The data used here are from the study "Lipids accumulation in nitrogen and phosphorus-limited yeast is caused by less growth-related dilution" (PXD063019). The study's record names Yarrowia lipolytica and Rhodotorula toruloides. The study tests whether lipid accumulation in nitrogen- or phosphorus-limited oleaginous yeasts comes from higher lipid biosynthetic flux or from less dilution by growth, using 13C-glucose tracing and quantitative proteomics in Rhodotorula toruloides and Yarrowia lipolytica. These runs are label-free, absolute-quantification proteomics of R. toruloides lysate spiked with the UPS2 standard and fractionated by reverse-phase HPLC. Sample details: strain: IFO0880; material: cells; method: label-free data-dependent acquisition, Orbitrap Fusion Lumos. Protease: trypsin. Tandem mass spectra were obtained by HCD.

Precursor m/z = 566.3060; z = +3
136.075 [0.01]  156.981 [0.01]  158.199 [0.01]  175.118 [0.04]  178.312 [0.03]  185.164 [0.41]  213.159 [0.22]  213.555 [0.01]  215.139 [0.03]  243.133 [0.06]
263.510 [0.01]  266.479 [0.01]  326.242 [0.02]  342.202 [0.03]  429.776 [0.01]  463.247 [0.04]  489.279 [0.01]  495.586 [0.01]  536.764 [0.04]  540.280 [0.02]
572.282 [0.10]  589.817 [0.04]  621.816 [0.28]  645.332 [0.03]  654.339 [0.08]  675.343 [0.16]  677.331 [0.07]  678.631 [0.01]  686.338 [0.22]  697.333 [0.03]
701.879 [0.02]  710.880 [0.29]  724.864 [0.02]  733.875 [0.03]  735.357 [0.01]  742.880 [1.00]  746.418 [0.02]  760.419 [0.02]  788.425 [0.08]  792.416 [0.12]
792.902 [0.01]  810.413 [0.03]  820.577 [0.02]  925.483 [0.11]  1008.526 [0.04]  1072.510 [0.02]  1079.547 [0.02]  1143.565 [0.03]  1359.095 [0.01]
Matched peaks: 175.12 is y1; 185.16 is a2; 213.16 is b2; 215.14 is LE-CO internal; 243.13 is LE internal; 326.24 is b3; 342.20 is VLE internal; 463.25 is y8²⁺; 489.28 is y4; 495.59 is y13³⁺; 536.76 is y9²⁺; 540.28 is y10-CH4SO²⁺; 572.28 is y10²⁺; 589.82 is y11-CH4SO²⁺; 621.82 is y11²⁺; 654.34 is y12-CH4SO²⁺; 675.34 is y6; 677.33 is y12-H2O²⁺; 686.34 is y12²⁺; 710.88 is y13-CH4SO²⁺; 733.88 is y13-H2O²⁺; 742.88 is y13²⁺; 760.42 is y14-CH4SO²⁺; 788.43 is y7; 792.42 is y14²⁺; 925.48 is y8; 1008.53 is y9-CH4SO; 1072.51 is y9; 1143.57 is y10
Match: LVLEVAM[+15.9949]HLGENTVR
Posterior probability: 99%
Mods: oxidation on M7 | Calculated monoisotopic mass: 1695.8978 Da | Precursor error: -1.0 ppm | Share of listed intensity explained: 91% | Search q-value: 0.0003 | Precursor neutral mass: 1695.896 Da | Stretches of unproven order: G10-E11, N12-V14